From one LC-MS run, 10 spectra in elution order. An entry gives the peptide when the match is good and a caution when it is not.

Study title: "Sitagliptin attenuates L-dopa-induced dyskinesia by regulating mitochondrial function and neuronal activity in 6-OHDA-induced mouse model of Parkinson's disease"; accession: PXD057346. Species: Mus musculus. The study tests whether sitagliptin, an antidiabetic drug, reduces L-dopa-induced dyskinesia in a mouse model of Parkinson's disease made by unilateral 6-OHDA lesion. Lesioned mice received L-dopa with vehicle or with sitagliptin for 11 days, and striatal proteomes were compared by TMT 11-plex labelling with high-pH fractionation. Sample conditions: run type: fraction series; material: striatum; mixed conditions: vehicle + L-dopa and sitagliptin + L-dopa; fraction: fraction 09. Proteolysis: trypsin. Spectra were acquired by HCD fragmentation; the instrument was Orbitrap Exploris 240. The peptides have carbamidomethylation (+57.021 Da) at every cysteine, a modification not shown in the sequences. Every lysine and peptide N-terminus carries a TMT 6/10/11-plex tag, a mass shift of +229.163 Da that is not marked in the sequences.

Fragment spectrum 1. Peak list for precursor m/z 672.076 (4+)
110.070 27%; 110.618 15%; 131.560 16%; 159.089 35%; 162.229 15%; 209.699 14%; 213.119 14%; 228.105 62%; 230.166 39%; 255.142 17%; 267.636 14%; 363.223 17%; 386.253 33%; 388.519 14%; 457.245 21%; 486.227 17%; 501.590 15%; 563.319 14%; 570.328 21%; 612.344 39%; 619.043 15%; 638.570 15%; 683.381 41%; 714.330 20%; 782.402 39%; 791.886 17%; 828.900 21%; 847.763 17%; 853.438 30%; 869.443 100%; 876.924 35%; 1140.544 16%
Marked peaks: 457.245 [y4], 570.328 [y5], 386.253 [b2], 612.344 [b4], 683.381 [b5], 869.443 [b7], 791.886 [b13^2+], 255.142 [y2-NH3], 782.402 [y7-CH4SO], 853.438 [y8-CH4SO], 714.330 [internal-PHGREH], 110.070 [imm H], 159.089 [imm W], 230.166 [tag ion]
Leading candidate: VGPEAADPHGREHWAEM[+15.9949]LANPR
How sure: probable, 90%

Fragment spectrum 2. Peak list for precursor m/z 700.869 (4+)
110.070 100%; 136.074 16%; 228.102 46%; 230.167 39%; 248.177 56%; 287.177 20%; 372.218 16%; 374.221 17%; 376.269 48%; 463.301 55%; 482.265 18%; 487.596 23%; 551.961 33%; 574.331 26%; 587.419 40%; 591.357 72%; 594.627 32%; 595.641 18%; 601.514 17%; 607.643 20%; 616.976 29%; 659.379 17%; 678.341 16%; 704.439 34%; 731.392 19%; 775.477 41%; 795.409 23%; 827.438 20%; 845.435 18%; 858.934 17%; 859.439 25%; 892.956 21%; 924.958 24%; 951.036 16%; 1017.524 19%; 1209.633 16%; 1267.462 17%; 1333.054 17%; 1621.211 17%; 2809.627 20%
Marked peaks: 376.269 [y1], 463.301 [y2], 591.357 [y3], 704.439 [y4], 775.477 [y5], 574.331 [y3-NH3], 287.177 [y3-H2O^2+], 230.167 [tag ion]
Leading candidate: GRM[+15.9949]SMKEVDEQM[+15.9949]LAIQSK
How sure: likely, 80%
Alternative assignments: GRMSM[+15.9949]KEVDEQM[+15.9949]LAIQSK (unlikely, 5%)

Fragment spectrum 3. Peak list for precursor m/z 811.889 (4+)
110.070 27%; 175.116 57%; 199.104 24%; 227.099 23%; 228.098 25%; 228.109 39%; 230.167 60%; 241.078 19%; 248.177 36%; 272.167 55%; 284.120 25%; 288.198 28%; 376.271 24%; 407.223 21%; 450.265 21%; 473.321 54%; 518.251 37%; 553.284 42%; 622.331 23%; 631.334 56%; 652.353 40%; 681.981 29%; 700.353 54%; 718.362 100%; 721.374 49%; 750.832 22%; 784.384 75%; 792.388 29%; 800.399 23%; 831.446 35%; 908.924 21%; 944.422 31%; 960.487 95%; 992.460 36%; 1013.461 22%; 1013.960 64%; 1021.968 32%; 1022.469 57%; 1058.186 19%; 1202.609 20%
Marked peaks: 175.116 [y1], 288.198 [y2], 800.399 [y14^2+], 908.924 [y16^2+], 1021.968 [y18^2+], 518.251 [b3], 631.334 [b4], 718.362 [b5], 831.446 [b6], 960.487 [b7], 1202.609 [b9], 1013.461 [y18-NH3^2+], 700.353 [b5-H2O], 284.120 [internal-PEG], 230.167 [tag ion], 1022.469 [y18^2+ M+1]
Leading candidate: CGALSLELEPEGCPENTGTSPSRREIR
How sure: probable, 90%

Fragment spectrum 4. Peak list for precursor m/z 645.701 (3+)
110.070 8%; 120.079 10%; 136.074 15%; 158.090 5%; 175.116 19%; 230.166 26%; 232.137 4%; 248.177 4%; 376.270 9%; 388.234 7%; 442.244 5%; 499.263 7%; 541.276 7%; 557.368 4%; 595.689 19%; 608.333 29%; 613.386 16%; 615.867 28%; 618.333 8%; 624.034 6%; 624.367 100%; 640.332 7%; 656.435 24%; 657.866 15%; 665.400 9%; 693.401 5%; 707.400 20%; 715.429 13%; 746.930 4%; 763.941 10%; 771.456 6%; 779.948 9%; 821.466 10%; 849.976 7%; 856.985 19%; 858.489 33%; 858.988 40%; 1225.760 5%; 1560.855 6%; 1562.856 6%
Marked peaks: 175.116 [y1], 232.137 [y2], 557.368 [y5], 656.435 [y6], 771.456 [y7], 1225.760 [y9], 613.386 [y9^2+], 715.429 [y11^2+], 779.948 [y12^2+], 640.332 [b7^2+], 158.090 [y1-NH3], 442.244 [b2-CH4SO], 499.263 [b3-CH4SO], 624.367 [precursor-CH4SO^3+], 120.079 [imm F], 230.166 [tag ion]
Leading candidate: M[+15.9949]EGFPKDVVILGR
How sure: confident, 99%

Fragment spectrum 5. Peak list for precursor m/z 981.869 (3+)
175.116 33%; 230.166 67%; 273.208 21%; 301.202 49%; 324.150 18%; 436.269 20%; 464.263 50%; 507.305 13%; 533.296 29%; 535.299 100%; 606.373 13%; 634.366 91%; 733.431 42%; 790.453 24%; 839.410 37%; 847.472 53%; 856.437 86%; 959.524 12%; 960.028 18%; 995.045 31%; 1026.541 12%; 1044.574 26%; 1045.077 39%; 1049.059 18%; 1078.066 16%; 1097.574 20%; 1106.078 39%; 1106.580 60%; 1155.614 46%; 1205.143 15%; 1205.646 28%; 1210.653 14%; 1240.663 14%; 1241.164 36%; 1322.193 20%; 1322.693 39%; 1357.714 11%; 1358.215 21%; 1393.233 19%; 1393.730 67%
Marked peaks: 175.116 [y1], 533.296 [y5], 856.437 [y8], 1026.541 [y10], 1097.574 [y11], 1210.653 [y12], 1049.059 [y21^2+], 1106.078 [y23^2+], 1205.143 [y25^2+], 1240.663 [y26^2+], 1322.193 [y27^2+], 301.202 [b1], 464.263 [b2], 535.299 [b3], 634.366 [b4], 733.431 [b5], 790.453 [b6], 847.472 [b7], 1155.614 [b11], 959.524 [b18^2+], 995.045 [b19^2+], 1044.574 [b20^2+], 839.410 [y8-NH3], 273.208 [a1], 436.269 [a2], 507.305 [a3], 606.373 [a4], 324.150 [internal-PPE], 230.166 [tag ion], 960.028 [b18^2+ M+1], 1045.077 [b20^2+ M+1], 1106.580 [y23^2+ M+1], 1205.646 [y25^2+ M+1], 1241.164 [y26^2+ M+1], 1322.693 [y27^2+ M+1]
Leading candidate: AYAVVGGPPGGPPVRELAAVPPELTGSR
How sure: confident, 99%

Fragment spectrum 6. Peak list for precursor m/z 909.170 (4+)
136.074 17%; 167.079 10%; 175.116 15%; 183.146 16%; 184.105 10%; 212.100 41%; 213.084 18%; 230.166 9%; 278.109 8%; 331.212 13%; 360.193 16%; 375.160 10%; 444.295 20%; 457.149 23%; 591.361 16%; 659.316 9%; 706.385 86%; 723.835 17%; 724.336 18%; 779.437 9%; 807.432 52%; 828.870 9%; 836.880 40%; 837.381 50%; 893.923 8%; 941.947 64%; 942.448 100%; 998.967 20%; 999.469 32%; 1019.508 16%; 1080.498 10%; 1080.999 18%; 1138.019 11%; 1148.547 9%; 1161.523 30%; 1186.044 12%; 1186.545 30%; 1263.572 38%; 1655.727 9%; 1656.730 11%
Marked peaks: 175.116 [y1], 360.193 [y3], 1161.523 [y11], 659.316 [y12^2+], 723.835 [y13^2+], 836.880 [y15^2+], 941.947 [y17^2+], 998.967 [y18^2+], 1080.498 [y19^2+], 1186.044 [y21^2+], 331.212 [b1], 444.295 [b2], 591.361 [b3], 706.385 [b4], 807.432 [b5], 1019.508 [b7], 1148.547 [b8], 1263.572 [b9], 1655.727 [y15-NH3], 779.437 [a5], 184.105 [internal-PN-CO], 212.100 [internal-PN], 213.084 [internal-PD], 278.109 [internal-NY], 375.160 [internal-PNY], 457.149 [internal-PDED], 136.074 [imm Y], 230.166 [tag ion], 724.336 [y13^2+ M+1], 837.381 [y15^2+ M+1], 942.448 [y17^2+ M+1], 999.469 [y18^2+ M+1], 1080.999 [y19^2+ M+1], 1186.545 [y21^2+ M+1], 1656.730 [y15-NH3 M+1]
Leading candidate: TIFDTPDEDPNYNPLPEERPGGFAWGEGQR
How sure: confident, 99%

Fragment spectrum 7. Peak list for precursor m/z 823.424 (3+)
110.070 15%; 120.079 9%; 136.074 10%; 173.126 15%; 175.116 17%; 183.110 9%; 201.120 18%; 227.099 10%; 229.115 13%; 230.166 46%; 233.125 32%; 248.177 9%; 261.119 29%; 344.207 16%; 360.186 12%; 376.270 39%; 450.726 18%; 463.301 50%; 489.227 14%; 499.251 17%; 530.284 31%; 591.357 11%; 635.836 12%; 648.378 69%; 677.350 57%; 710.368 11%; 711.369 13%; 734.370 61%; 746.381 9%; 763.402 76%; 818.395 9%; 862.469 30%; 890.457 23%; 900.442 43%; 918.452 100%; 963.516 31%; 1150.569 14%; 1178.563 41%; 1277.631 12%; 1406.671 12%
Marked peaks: 376.270 [y1], 463.301 [y2], 591.357 [y3], 648.378 [y4], 763.402 [y5], 862.469 [y6], 963.516 [y7], 344.207 [b1], 530.284 [b2], 677.350 [b3], 734.370 [b4], 918.452 [b6], 1178.563 [b8], 1277.631 [b9], 1406.671 [b10], 746.381 [y5-NH3], 900.442 [b6-H2O], 890.457 [a6], 1150.569 [a8], 173.126 [internal-VT-CO], 183.110 [internal-VT-H2O], 201.120 [internal-VT], 229.115 [internal-VE], 233.125 [internal-PY-CO], 261.119 [internal-PY], 360.186 [internal-PYV], 489.227 [internal-PYVE], 120.079 [imm F], 136.074 [imm Y], 230.166 [tag ion]
Leading candidate: NWFGPSPYVEVTVDGQSK
How sure: confident, 99%

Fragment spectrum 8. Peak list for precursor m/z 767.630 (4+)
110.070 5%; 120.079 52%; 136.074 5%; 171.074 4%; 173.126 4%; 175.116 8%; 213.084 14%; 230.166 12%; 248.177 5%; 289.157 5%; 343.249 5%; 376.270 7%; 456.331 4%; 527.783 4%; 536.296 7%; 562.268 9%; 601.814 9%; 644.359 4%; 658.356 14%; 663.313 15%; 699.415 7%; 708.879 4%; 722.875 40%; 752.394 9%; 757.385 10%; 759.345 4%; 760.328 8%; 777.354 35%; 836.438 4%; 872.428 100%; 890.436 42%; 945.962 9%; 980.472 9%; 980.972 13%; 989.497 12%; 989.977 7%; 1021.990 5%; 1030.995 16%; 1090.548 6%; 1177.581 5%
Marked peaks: 175.116 [y1], 289.157 [y2], 562.268 [y4], 663.313 [y5], 777.354 [y6], 890.436 [y7], 989.497 [y8], 1090.548 [y9], 1177.581 [y10], 343.249 [b1], 456.331 [b2], 699.415 [b4], 536.296 [b7^2+], 601.814 [b8^2+], 658.356 [b9^2+], 722.875 [b10^2+], 872.428 [b13^2+], 945.962 [b14^2+], 759.345 [y6-H2O], 760.328 [y6-NH3], 527.783 [b7-NH3^2+], 757.385 [b11-H2O^2+], 980.472 [b15-H2O^2+], 980.972 [b15-NH3^2+], 1030.995 [b16-H2O^2+], 213.084 [internal-PD], 120.079 [imm F], 230.166 [tag ion]
Leading candidate: LLNETRDMLESPDFSTVLNTCLNR
How sure: confident, 99%

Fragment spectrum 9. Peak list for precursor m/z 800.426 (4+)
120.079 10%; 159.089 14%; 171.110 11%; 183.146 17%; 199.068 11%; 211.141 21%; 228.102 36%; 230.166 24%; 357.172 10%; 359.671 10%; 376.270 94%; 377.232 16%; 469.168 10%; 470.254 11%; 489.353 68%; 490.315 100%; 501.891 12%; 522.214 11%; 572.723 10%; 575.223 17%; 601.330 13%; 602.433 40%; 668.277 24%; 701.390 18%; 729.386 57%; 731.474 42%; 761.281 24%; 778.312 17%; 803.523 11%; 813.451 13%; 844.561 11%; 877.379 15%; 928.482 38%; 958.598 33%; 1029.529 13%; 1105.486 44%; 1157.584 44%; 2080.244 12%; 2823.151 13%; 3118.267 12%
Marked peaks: 376.270 [y1], 489.353 [y2], 602.433 [y3], 731.474 [y4], 844.561 [y5], 958.598 [y7], 377.232 [b1], 490.315 [b2], 813.451 [b5], 928.482 [b6], 1029.529 [b7], 1157.584 [b8], 171.110 [internal-LG], 183.146 [internal-LP-CO], 211.141 [internal-LP], 357.172 [internal-GGLE], 575.223 [internal-PMM[+15.9949]AQ], 668.277 [internal-PPEDTQ], 120.079 [imm F], 230.166 [tag ion]
Leading candidate: FLPPEDTQPMM[+15.9949]AQGEPLLGGLELIK
How sure: possible, 45%
Alternative assignments: FLPPEDTQPM[+15.9949]MAQGEPLLGGLELIK (possible, 40%)

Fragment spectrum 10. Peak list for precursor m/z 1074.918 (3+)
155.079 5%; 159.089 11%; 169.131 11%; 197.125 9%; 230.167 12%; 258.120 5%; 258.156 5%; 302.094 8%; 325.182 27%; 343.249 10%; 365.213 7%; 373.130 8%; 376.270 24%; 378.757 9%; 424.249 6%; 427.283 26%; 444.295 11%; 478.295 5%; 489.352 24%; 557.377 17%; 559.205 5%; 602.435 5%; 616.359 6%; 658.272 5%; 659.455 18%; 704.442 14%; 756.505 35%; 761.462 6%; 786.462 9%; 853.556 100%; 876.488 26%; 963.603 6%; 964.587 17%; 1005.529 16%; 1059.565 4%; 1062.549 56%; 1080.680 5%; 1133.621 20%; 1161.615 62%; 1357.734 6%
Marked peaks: 376.270 [y1], 489.352 [y2], 602.435 [y3], 659.455 [y4], 756.505 [y5], 378.757 [y5^2+], 853.556 [y6], 427.283 [y6^2+], 1080.680 [y8], 343.249 [b1], 444.295 [b2], 557.377 [b3], 704.442 [b4], 761.462 [b5], 876.488 [b6], 1005.529 [b7], 1062.549 [b8], 1161.615 [b9], 1357.734 [b11], 964.587 [y7-NH3], 1133.621 [a9], 155.079 [internal-PG], 169.131 [internal-VP-CO], 197.125 [internal-VP], 258.120 [internal-AW], 302.094 [internal-GDE], 325.182 [internal-PVQ], 365.213 [internal-PPGI], 373.130 [internal-DGEA], 424.249 [internal-VPVQ], 478.295 [internal-PPGII], 159.089 [imm W], 230.167 [tag ion]
Leading candidate: ITIFGDEGVPVQVDGEAWVQPPGIIK
How sure: confident, 99%